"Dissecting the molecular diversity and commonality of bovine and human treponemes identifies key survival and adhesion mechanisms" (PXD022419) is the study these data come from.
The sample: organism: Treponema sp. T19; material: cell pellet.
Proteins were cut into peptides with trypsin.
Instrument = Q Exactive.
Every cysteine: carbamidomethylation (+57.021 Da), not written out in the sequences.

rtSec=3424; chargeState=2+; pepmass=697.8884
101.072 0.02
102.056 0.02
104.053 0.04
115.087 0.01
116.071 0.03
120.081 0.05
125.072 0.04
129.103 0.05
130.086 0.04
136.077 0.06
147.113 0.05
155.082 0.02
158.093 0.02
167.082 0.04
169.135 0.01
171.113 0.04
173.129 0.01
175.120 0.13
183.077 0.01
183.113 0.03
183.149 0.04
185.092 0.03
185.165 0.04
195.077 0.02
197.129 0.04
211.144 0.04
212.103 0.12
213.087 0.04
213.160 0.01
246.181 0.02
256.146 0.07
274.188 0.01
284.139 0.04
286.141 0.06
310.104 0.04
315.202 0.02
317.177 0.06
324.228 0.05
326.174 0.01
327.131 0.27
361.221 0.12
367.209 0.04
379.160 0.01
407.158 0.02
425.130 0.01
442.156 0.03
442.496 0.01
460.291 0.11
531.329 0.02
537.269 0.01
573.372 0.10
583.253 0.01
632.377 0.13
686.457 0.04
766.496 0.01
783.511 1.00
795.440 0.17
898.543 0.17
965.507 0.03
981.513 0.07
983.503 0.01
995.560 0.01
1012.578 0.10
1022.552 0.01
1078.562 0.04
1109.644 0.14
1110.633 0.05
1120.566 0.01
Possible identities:
1. LGDPNDPLLVSVR | almost certain
Modified residues: none
Calculated mass: 1393.7565 Da
Precursor error: +4.1 ppm
Share of listed intensity explained: 65%
From protein: Pyruvate, phosphate dikinase (HMPREF9195_01459, A0AA87NQM2)
Position in protein: 86-98
Assigned peaks:
175.120: y1
274.188: y2
361.221: y3
460.291: y4
573.372: y5
686.457: y6
783.511: y7
898.543: y8
1012.578: y9
1109.644: y10
171.113: b2
286.141: b3
158.093: y1-NH3
995.560: y9-NH3
183.149: internal PL-CO
185.092: internal DP-CO
185.165: internal LV-CO
211.144: internal PL
212.103: internal PN
213.087: internal DP
213.160: internal LV
324.228: internal PLL
326.174: internal DPL
327.131: internal DPN
442.156: internal DPND
537.269: internal PNDPL